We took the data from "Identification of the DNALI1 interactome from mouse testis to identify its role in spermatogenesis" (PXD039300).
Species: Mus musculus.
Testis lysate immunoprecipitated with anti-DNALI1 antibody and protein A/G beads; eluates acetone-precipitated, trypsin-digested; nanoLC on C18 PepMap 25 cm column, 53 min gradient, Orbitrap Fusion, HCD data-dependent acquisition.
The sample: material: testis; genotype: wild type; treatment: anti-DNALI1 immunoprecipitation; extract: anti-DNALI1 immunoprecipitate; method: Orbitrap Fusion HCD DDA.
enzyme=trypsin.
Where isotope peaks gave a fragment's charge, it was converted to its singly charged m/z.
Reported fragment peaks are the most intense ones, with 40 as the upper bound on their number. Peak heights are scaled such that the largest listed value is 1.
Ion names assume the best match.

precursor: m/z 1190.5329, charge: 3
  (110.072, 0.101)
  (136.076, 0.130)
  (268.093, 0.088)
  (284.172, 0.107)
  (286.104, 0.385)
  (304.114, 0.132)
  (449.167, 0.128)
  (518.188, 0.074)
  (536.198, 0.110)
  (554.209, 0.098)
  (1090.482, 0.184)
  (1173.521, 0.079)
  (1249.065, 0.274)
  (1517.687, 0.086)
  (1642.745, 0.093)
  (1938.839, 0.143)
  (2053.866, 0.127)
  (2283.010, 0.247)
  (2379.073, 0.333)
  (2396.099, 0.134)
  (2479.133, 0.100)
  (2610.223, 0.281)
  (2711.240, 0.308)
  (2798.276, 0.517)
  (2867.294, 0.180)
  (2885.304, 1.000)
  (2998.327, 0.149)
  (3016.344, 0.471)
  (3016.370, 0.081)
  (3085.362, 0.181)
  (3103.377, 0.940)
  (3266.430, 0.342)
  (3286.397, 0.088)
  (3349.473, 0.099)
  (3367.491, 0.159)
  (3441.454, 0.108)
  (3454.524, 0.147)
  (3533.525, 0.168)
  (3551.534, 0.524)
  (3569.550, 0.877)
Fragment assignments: y2 284.172; y12 1517.687; y15 1938.839; y16 2053.866; y18 2283.010; y19 2396.099; y20++ 1249.065; y21 2610.223; y22 2711.240; y23 2798.276; y24 2885.304; y25 3016.370; y26 3103.377; y27 3266.430; y28 3367.491; y29 3454.524; b3 304.114; b5 554.209; b20++ 1173.521; b28 3286.397; y19-NH3 2379.073; y20-H2O 2479.133; y24-H2O 2867.294; y25-H2O 2998.327; y26-H2O 3085.362; y28-H2O 3349.473; b3-H2O 286.104; b4-H2O 449.167; b5-H2O 536.198; precursor 3569.550; imm(H) 110.072; imm(Y) 136.076
Possible peptides:
#1 DSTYSMSSTLTLTKDEYERHNSYTC[+71.0371]EATHK - favoured
Neutral mass: 3568.577 Da